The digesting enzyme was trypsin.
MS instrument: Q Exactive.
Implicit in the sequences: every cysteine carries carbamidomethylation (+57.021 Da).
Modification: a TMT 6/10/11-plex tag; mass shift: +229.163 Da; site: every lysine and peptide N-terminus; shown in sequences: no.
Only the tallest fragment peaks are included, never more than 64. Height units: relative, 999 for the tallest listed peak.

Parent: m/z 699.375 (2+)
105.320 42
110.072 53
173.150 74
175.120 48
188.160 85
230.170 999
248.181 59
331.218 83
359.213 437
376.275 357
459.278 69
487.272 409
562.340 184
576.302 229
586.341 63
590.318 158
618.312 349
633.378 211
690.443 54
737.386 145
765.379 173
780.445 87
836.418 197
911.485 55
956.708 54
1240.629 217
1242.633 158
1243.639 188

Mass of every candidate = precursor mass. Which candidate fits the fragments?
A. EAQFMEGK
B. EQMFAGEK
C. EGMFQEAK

Answer: B (EQMFAGEK).

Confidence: 99%
Matched peaks: 230.170: tag ion, 359.213: b1, 487.272: b2, 376.275: y1, 618.312: b3, 633.378: y4, 836.418: b5, 562.340: y3, 765.379: b4, 590.318: a3, 737.386: a4, 780.445: y5, 331.218: a1, 459.278: a2, 911.485: y6